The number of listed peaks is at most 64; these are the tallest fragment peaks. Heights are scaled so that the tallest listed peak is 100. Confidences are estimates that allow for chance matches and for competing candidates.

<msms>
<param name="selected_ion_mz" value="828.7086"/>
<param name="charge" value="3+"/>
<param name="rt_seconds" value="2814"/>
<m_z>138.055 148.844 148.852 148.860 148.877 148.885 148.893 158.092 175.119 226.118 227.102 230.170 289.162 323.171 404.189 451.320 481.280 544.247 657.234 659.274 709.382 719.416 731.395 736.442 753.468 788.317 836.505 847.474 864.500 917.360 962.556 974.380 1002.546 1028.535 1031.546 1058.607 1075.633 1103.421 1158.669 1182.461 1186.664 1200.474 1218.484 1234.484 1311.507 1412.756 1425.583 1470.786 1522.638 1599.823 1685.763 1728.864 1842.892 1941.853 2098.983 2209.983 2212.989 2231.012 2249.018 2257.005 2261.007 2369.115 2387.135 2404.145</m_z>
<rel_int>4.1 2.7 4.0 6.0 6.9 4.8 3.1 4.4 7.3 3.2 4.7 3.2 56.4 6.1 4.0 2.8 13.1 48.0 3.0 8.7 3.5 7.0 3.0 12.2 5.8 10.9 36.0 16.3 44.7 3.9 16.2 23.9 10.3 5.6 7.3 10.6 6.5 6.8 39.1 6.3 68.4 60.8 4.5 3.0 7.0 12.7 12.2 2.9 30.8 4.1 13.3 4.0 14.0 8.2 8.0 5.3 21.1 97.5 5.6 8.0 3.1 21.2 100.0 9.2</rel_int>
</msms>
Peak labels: y1 (175.119), y3 (289.162), y4 (404.189), b3 (736.442), b4 (864.500), b5²⁺ (481.280), b6 (1058.607), b7 (1186.664), b9 (1412.756), b13 (1842.892), y1-NH3 (158.092), y6-H3PO4 (544.247), y7-H3PO4 (659.274), y8-H3PO4 (788.317), y9-H3PO4 (917.360), y10-H3PO4 (974.380), y11-H3PO4 (1103.421), y12-H3PO4 (1200.474), y14-H3PO4 (1425.583), y15-H3PO4 (1522.638), b3-NH3 (719.416), b4-NH3 (847.474), a4 (836.505), a7 (1158.669), int QP (226.118), int PE (227.102), int QPP (323.171), int PEGEED (657.234)
Peptide: (+304.21)-RFQQPPQPEGEEDAS(+79.97)DGGR
Confidence in the match: very strong
Other possibilities: none
Modifications: a TMTpro tag on the N-terminus and phosphorylation on S15
Chemical formula: C94[13C]7H156N29[15N]2O40P
Precursor error: +0.0 ppm
Explained intensity: 57%
Bond coverage: 10 of 18
Protein: RNA cytosine C(5)-methyltransferase NSUN2 (Nsun2, Q1HFZ0)
Position in protein: 9-27
Protein's organism: Mus musculus
Observed mass: 2483.104 Da

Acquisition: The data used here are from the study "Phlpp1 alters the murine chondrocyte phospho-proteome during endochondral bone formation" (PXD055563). Species of origin: Mus musculus. Recorded for this sample: material: chondrocytes; extract: phosphopeptide enriched (Fe-NTA); fraction: 11. Protein digestion was performed with trypsin. The mass spectrometer was Orbitrap Fusion Lumos.